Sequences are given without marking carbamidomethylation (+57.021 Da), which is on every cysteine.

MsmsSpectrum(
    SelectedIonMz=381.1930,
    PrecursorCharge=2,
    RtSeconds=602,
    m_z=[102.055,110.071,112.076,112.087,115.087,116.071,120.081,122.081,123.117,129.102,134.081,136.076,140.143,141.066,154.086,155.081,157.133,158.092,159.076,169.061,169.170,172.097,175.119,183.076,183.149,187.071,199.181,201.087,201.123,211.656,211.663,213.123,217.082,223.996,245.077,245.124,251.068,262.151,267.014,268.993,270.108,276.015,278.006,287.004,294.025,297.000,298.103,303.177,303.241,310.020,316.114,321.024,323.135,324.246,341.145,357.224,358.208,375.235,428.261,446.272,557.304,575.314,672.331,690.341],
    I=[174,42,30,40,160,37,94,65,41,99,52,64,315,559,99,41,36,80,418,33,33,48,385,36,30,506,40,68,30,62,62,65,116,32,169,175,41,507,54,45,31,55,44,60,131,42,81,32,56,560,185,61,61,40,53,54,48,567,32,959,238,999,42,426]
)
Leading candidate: ADEAISR [99%]
Molecular formula: C30H52N10O13; Precursor mass error: -0.1 ppm; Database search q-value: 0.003; Cleavage: one end was not made by the enzyme; Order not shown by the fragments: none
Labelled peaks:
102.055: imm(E)
112.087: imm(R-NH3)
158.092: y1-NH3
159.076: a2
169.061: b2-H2O
175.119: y1
183.076: int EA-H2O
187.071: b2
201.087: int EA
201.123: int IS
217.082: int DE-CO
245.077: int DE
245.124: y2-NH3
262.151: y2
298.103: b3-H2O
316.114: b3
357.224: y3-H2O
358.208: y3-NH3
375.235: y3
428.261: y4-H2O
446.272: y4
557.304: y5-H2O
575.314: y5
672.331: y6-H2O
690.341: y6

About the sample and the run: Experimental condition: material: paint reconstruction (mock-up). The enzyme used for digestion was trypsin. Fragmentation method: HCD.